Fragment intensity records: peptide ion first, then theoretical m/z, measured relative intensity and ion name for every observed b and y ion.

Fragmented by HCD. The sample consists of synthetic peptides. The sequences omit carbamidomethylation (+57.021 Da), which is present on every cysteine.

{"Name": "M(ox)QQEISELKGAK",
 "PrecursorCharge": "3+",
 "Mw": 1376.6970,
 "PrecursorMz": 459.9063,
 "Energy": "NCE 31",
 "x": [147.113, 202.137, 218.150, 258.679, 275.171, 276.101, 323.200, 366.716, 403.266, 404.160, 423.258, 487.779, 516.350, 533.202, 551.809, 645.393, 646.286, 732.425, 845.509, 974.552],
 "RelativeIntensity": [0.180, 0.030, 0.050, 0.230, 0.440, 0.260, 0.030, 0.470, 0.330, 0.180, 0.190, 0.160, 0.440, 0.460, 0.060, 0.300, 0.070, 1.000, 0.180, 0.060],
 "annotation": ["y1", "y4^2", "y2", "y5^2", "y3", "b2", "y6^2", "y7^2", "y4", "b3", "y8^2", "y9^2", "y5", "b4", "y10^2", "y6", "b5", "y7", "y8", "y9"]}

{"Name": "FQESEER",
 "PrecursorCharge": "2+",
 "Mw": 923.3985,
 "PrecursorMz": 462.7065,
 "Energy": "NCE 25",
 "x": [175.119, 276.134, 304.162, 389.172, 405.177, 433.204, 520.236, 649.279, 777.337],
 "RelativeIntensity": [0.090, 0.330, 0.090, 0.050, 0.050, 0.040, 0.270, 1.000, 0.140],
 "annotation": ["y1", "b2", "y2", "y6^2", "b3", "y3", "y4", "y5", "y6"]}

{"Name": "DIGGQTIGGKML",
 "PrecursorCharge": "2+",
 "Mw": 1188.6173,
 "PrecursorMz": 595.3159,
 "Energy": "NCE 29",
 "x": [132.102, 229.118, 263.142, 286.140, 343.161, 391.237, 448.259, 471.220, 481.260, 505.280, 537.802, 618.364, 685.352, 719.412, 742.373, 799.394, 847.471, 904.492, 927.489, 961.514, 1058.530],
 "RelativeIntensity": [0.250, 0.540, 0.280, 0.150, 0.110, 0.100, 0.200, 0.090, 0.050, 0.720, 0.040, 0.280, 0.080, 0.320, 0.030, 0.040, 0.090, 0.170, 0.100, 1.000, 0.100],
 "annotation": ["y1", "b2", "y2", "b3", "b4", "y3", "y4", "b5", "y10^2", "y5", "y11^2", "y6", "b7", "y7", "b8", "b9", "y8", "y9", "b10", "y10", "b11"]}

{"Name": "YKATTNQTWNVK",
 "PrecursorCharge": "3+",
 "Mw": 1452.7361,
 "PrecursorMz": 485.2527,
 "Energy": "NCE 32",
 "x": [147.113, 246.181, 273.655, 292.166, 324.179, 340.174, 360.224, 363.203, 404.203, 454.727, 464.250, 546.303, 565.298, 645.844, 647.351, 679.341, 775.410, 807.400, 889.453],
 "RelativeIntensity": [0.440, 0.340, 0.250, 0.270, 0.040, 0.120, 0.550, 0.120, 0.030, 0.020, 0.090, 1.000, 0.130, 0.040, 0.730, 0.120, 0.140, 0.040, 0.030],
 "annotation": ["y1", "y2", "y4^2", "b2", "y5^2", "b6^2", "y3", "b3", "b7^2", "b8^2", "b4", "y4", "b5", "y11^2", "y5", "b6", "y6", "b7", "y7"]}

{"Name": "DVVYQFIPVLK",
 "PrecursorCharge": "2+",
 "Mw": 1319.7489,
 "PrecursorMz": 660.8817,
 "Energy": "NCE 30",
 "x": [147.113, 215.103, 260.197, 314.171, 359.265, 456.318, 477.234, 504.300, 569.402, 605.293, 716.471, 752.361, 844.529, 1007.592, 1106.661],
 "RelativeIntensity": [0.060, 0.430, 0.140, 0.460, 0.020, 1.000, 0.040, 0.070, 0.160, 0.030, 0.500, 0.040, 0.430, 0.470, 0.110],
 "annotation": ["y1", "b2", "y2", "b3", "y3", "y4", "b4", "y8^2", "y5", "b5", "y6", "b6", "y7", "y8", "y9"]}

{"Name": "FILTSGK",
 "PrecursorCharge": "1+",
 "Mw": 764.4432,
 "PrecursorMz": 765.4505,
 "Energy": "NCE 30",
 "x": [147.113, 204.134, 261.160, 291.166, 374.244, 392.214, 475.292, 505.298, 562.324, 619.345],
 "RelativeIntensity": [0.030, 0.100, 0.260, 0.600, 0.210, 1.000, 0.190, 0.830, 0.050, 0.120],
 "annotation": ["y1", "y2", "b2", "y3", "b3", "y4", "b4", "y5", "b5", "b6"]}

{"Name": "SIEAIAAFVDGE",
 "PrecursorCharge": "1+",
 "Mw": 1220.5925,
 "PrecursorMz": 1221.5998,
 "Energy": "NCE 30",
 "x": [148.060, 201.123, 320.109, 330.166, 401.203, 419.177, 514.287, 566.246, 585.324, 656.361, 708.320, 803.430],
 "RelativeIntensity": [0.060, 0.170, 0.140, 0.110, 1.000, 0.170, 0.220, 0.110, 0.260, 0.500, 0.080, 0.210],
 "annotation": ["y1", "b2", "y3", "b3", "b4", "y4", "b5", "y5", "b6", "b7", "y7", "b8"]}

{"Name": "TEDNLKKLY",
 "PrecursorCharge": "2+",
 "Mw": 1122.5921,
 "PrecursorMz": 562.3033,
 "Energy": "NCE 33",
 "x": [182.081, 231.098, 295.165, 346.124, 389.745, 415.224, 423.260, 447.258, 460.167, 471.766, 511.779, 551.355, 573.251, 664.439, 701.346, 778.482, 829.441, 893.509, 942.525, 1022.552],
 "RelativeIntensity": [0.760, 1.000, 0.340, 0.340, 0.100, 0.060, 0.420, 0.400, 0.290, 0.440, 0.320, 0.410, 0.250, 0.160, 0.070, 0.170, 0.410, 0.660, 0.290, 0.100],
 "annotation": ["y1", "b2", "y2", "b3", "y6^2", "b7^2", "y3", "y7^2", "b4", "b8^2", "y8^2", "y4", "b5", "y5", "b6", "y6", "b7", "y7", "b8", "y8"]}

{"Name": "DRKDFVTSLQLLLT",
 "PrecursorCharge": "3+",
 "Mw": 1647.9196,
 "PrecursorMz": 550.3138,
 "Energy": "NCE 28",
 "x": [120.066, 233.150, 272.135, 331.666, 381.201, 431.725, 475.241, 515.257, 531.783, 595.812, 652.354, 662.326, 708.896, 761.394, 765.438, 862.442, 1062.558, 1190.616, 1303.700],
 "RelativeIntensity": [0.280, 0.290, 0.030, 0.020, 0.070, 0.020, 0.020, 0.030, 0.090, 0.660, 1.000, 0.030, 0.470, 0.080, 0.050, 0.040, 0.020, 0.030, 0.020],
 "annotation": ["y1", "y2", "b2", "b5^2", "b6^2", "b7^2", "b8^2", "b4", "b9^2", "b10^2", "b11^2", "b5", "b12^2", "b6", "b13^2", "b7", "b9", "b10", "b11"]}

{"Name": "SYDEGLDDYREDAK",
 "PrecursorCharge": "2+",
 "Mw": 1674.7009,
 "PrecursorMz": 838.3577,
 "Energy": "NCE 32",
 "x": [147.113, 218.150, 251.103, 333.177, 366.130, 448.709, 462.219, 495.172, 552.194, 562.765, 591.275, 618.321, 655.797, 713.310, 781.384, 794.842, 896.411, 1011.438, 1124.522, 1181.543, 1214.496, 1310.586, 1343.539, 1425.613, 1458.566, 1529.603],
 "RelativeIntensity": [0.410, 1.000, 0.460, 0.130, 0.700, 0.050, 0.080, 0.120, 0.090, 0.050, 0.230, 0.170, 0.550, 0.480, 0.810, 0.110, 0.480, 0.740, 0.250, 0.880, 0.040, 0.370, 0.040, 0.600, 0.690, 0.090],
 "annotation": ["y1", "y2", "b2", "y3", "b3", "y7^2", "y4", "b4", "b5", "y9^2", "y10^2", "y5", "y11^2", "y12^2", "y6", "y13^2", "y7", "y8", "y9", "y10", "b10", "y11", "b11", "y12", "b12", "b13"]}

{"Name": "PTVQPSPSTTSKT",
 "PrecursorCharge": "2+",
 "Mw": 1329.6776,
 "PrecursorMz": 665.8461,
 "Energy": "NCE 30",
 "x": [120.066, 199.108, 248.160, 298.176, 335.193, 361.190, 426.235, 436.240, 453.232, 517.262, 523.287, 537.288, 610.320, 624.320, 721.373, 808.405, 905.457, 1033.516, 1083.532, 1132.584, 1233.632],
 "RelativeIntensity": [0.010, 0.290, 0.060, 0.180, 0.040, 0.020, 0.380, 0.040, 0.040, 0.020, 0.020, 0.030, 0.040, 0.020, 0.190, 0.060, 1.000, 0.070, 0.050, 0.120, 0.050],
 "annotation": ["y1", "b2", "y2", "b3", "y3", "y7^2", "b4", "y4", "y9^2", "y10^2", "b5", "y5", "b6", "y6", "y7", "y8", "y9", "y10", "b11", "y11", "y12"]}

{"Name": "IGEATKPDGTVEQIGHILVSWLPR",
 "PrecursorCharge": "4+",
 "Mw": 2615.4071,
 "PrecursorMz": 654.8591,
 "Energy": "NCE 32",
 "x": [171.113, 175.119, 272.172, 300.155, 371.193, 385.256, 545.278, 560.835, 571.335, 599.801, 600.335, 645.888, 658.367, 663.830, 673.034, 709.917, 715.732, 749.415, 757.436, 773.094, 774.438, 812.415, 816.108, 817.413, 823.972, 835.115, 870.520, 873.955, 903.007, 930.497, 960.521, 970.484, 980.031, 983.604, 1009.047, 1069.552, 1073.094, 1116.587, 1120.663, 1123.618, 1177.684, 1290.768, 1326.654, 1418.827, 1547.869],
 "RelativeIntensity": [0.280, 0.030, 0.150, 0.080, 0.020, 0.110, 0.030, 0.100, 0.110, 0.010, 0.030, 0.060, 0.330, 0.010, 0.040, 0.050, 0.090, 0.050, 0.270, 0.150, 0.170, 0.020, 0.190, 0.150, 0.060, 1.000, 0.420, 0.060, 0.120, 0.050, 0.060, 0.070, 0.010, 0.210, 0.840, 0.030, 0.050, 0.010, 0.070, 0.020, 0.180, 0.040, 0.030, 0.020, 0.020],
 "annotation": ["b2", "y1", "y2", "b3", "b4", "y3", "b16^3", "y9^2", "y4", "b12^2", "b6", "y11^2", "y5", "b13^2", "y18^3", "y12^2", "y19^3", "y20^3", "y6", "y21^3", "y13^2", "b8", "y22^3", "b16^2", "y14^2", "y23^3", "y7", "b17^2", "y16^2", "b18^2", "y17^2", "b10", "b19^2", "y8", "y18^2", "b11", "y19^2", "b21^2", "y9", "y20^2", "y10", "y11", "b13", "y12", "y13"]}

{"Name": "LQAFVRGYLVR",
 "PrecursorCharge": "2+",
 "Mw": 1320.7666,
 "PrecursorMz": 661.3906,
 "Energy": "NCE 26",
 "x": [175.119, 242.150, 274.187, 313.187, 382.232, 460.255, 468.259, 540.819, 607.356, 715.425, 935.510, 1048.594, 1147.662],
 "RelativeIntensity": [1.000, 0.430, 0.030, 0.210, 0.030, 0.040, 0.040, 0.050, 0.230, 0.140, 0.110, 0.200, 0.780],
 "annotation": ["y1", "b2", "y2", "b3", "y6^2", "b4", "b8^2", "y9^2", "y5", "b6", "b8", "b9", "b10"]}